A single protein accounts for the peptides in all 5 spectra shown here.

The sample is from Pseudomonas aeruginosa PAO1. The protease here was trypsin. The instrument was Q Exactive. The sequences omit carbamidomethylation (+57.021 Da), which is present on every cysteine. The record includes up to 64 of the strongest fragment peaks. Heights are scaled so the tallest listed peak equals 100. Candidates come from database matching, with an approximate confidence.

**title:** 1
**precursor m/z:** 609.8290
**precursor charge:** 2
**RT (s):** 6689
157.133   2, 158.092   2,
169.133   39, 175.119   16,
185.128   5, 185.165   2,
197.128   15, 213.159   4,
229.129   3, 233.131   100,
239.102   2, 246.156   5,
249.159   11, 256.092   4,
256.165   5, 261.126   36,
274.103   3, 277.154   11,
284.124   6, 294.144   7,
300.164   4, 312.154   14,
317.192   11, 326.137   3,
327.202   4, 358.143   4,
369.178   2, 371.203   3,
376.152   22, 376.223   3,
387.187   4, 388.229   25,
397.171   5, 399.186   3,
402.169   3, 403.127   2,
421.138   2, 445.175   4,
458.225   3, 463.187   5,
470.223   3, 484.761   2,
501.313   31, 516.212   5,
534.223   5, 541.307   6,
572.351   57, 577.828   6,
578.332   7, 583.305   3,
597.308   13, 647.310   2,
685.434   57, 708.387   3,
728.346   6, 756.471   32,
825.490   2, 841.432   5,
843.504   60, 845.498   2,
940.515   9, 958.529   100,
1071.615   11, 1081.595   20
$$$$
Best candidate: M[Oxidation]LDSALALAAAR
Estimated probability: 99%
Also possible: nothing close
Peak annotations: 157.133 AL-CO internal, 158.092 y1-NH3, 175.119 y1, 185.128 AL internal, 197.128 b2-CH4SO, 229.129 y2-NH3, 233.131 a2, 246.156 y2, 256.092 DSA-H2O internal, 256.165 ALA internal, 261.126 b2, 274.103 DSA internal, 300.164 y3-NH3, 312.154 b3-CH4SO, 317.192 y3, 327.202 ALAA internal, 358.143 b3-H2O, 371.203 y4-NH3, 376.152 b3, 387.187 LDSA internal, 388.229 y4, 399.186 b4-CH4SO, 445.175 b4-H2O, 463.187 b4, 470.223 b5-CH4SO, 501.313 y5, 516.212 b5-H2O, 534.223 b5, 572.351 y6, 577.828 prec-CH4SO²⁺, 578.332 prec-CH4SO²⁺ iso1, 583.305 b6-CH4SO, 647.310 b6, 685.434 y7, 756.471 y8, 825.490 y9-H2O, 843.504 y9, 940.515 y10-H2O, 958.529 y10, 1071.615 y11
Probable second peptide in the scan: YLVLMPNNPR (2+, m/z 608.83): 277.154 b2, 376.223 b3, 597.308 y5, 728.346 y6, 841.432 y7

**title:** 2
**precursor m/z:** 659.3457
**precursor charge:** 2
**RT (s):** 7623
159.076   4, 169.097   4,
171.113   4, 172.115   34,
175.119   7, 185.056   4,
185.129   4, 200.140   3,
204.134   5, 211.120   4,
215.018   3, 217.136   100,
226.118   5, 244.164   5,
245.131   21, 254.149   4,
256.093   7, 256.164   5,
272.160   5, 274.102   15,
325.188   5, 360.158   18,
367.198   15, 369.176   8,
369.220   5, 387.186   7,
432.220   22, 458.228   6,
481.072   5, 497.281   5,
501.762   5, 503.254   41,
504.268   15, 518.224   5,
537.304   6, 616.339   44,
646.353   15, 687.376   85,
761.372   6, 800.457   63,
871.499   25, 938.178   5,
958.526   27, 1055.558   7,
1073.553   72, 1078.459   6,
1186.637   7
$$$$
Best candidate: MLDSALALAAARD
Estimated probability: 99%
Also possible: nothing close
Peak annotations: 159.076 SA internal, 185.129 AL internal, 217.136 a2, 245.131 b2, 254.149 SAL-H2O internal, 256.093 DSA-H2O internal, 256.164 ALA internal, 272.160 SAL internal, 274.102 DSA internal, 360.158 b3, 387.186 LDSA internal, 432.220 y4, 503.254 y5, 518.224 b5, 616.339 y6, 687.376 y7, 800.457 y8, 871.499 y9, 958.526 y10, 1055.558 y11-H2O, 1073.553 y11, 1186.637 y12

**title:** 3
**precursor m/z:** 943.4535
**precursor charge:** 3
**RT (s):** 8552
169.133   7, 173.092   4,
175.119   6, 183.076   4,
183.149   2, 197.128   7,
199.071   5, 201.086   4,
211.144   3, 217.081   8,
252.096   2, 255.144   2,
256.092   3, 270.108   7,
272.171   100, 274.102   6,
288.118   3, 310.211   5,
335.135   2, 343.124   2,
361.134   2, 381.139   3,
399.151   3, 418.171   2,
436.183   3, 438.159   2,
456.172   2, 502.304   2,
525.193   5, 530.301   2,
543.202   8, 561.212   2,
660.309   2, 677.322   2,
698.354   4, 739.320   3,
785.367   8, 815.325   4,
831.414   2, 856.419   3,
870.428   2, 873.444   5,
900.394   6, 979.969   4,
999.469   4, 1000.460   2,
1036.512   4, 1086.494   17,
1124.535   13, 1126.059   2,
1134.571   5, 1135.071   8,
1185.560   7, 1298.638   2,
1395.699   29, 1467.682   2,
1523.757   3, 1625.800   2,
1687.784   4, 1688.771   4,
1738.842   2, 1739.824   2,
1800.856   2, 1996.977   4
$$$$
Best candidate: EASEGSPVLGYNTQPLVSVDFNHDPR
Estimated probability: 99%
Also possible: nothing close
Peak annotations: 169.133 PV-CO internal, 173.092 a2, 175.119 y1, 183.076 b2-H2O, 183.149 PL-CO internal, 197.128 PV internal, 199.071 SE-H2O internal, 201.086 b2, 211.144 PL internal, 217.081 SE internal, 255.144 y2-NH3, 256.092 SEG-H2O internal, 270.108 b3-H2O, 272.171 y2, 274.102 SEG internal, 288.118 b3, 310.211 PVL internal, 335.135 GYN internal, 361.134 SEGS internal, 399.151 b4-H2O, 436.183 GYNT internal, 456.172 b5-H2O, 543.202 b6-H2O, 561.212 b6, 698.354 y12²⁺, 739.320 b8-H2O, 785.367 y6, 900.394 y7, 979.969 y17²⁺, 999.469 y8, 1036.512 y18²⁺, 1086.494 y9, 1126.059 y20-NH3²⁺, 1134.571 y20²⁺, 1135.071 y20²⁺ iso1, 1185.560 y10, 1298.638 y11, 1395.699 y12, 1523.757 y13, 1738.842 y15

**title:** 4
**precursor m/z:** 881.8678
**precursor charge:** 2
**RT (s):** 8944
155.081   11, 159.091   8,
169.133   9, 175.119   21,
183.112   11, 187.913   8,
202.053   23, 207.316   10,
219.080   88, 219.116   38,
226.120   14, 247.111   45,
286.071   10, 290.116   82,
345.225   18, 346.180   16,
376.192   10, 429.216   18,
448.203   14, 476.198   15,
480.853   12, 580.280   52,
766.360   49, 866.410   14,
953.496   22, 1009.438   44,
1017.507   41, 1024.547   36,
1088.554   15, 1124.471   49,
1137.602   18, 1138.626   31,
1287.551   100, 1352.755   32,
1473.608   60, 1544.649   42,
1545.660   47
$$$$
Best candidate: AM[Oxidation]AWYDNEWGFSNR
Estimated probability: 99%
Also possible: nothing close
Peak annotations: 155.081 b2-CH4SO, 159.091 Imm-W, 175.119 y1, 219.080 b2, 226.120 b3-CH4SO, 290.116 b3, 376.192 y3, 448.203 y7²⁺, 476.198 b4, 580.280 y5, 766.360 y6, 1009.438 y8, 1124.471 y9, 1287.551 y10, 1473.608 y11, 1544.649 y12, 1545.660 y12 iso1

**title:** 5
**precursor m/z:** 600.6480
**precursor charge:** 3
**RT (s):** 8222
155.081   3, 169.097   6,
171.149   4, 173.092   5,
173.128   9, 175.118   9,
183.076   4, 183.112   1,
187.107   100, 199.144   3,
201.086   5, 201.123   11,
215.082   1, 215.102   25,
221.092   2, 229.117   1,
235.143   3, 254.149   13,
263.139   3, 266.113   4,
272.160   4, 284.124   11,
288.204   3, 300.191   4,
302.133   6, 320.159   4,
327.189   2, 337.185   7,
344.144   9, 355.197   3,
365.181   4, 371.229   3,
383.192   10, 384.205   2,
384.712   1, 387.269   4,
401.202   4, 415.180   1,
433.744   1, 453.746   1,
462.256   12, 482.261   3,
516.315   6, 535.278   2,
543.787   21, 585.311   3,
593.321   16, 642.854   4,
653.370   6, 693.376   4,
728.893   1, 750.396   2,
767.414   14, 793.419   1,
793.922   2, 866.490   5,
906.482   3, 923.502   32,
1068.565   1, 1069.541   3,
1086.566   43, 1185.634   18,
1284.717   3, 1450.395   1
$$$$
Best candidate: DVEATVVYGVNHEVLR
Estimated probability: 99%
Also possible: nothing close
Peak annotations: 155.081 AT-H2O internal, 171.149 VV-CO internal, 173.092 AT internal, 173.128 TV-CO internal, 175.118 y1, 183.076 EA-H2O internal, 183.112 TV-H2O internal, 187.107 a2, 199.144 VV internal, 201.086 EA internal, 201.123 TV internal, 215.102 b2, 221.092 YG internal, 229.117 VE internal, 235.143 VY-CO internal, 254.149 ATV-H2O internal, 263.139 VY internal, 272.160 ATV internal, 284.124 EAT-H2O internal, 288.204 y2, 300.191 TVV internal, 302.133 EAT internal, 320.159 VYG internal, 327.189 y5²⁺, 344.144 b3, 371.229 ATVV internal, 387.269 y3, 401.202 VEAT internal, 415.180 b4, 433.744 y7²⁺, 453.746 y8-NH3²⁺, 462.256 y8²⁺, 516.315 y4, 535.278 y9-NH3²⁺, 543.787 y9²⁺, 593.321 y10²⁺, 642.854 y11²⁺, 653.370 y5, 693.376 y12²⁺, 728.893 y13²⁺, 767.414 y6, 793.419 y14²⁺, 793.922 y14²⁺ iso1, 906.482 y8-NH3, 923.502 y8, 1069.541 y9-NH3, 1086.566 y9, 1185.634 y10

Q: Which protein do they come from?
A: Glyceraldehyde-3-phosphate dehydrogenase (gap, P27726).

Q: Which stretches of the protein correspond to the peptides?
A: DVEATVVYGVNHEVLR (128-143), EASEGSPVLGYNTQPLVSVDFNHDPR (265-290), AMAWYDNEWGFSNR (308-321), MLDSALALAAAR (322-333), MLDSALALAAARD (322-334).

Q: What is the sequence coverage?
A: Residues covered: 69; residues in the protein: 334; coverage: 21%.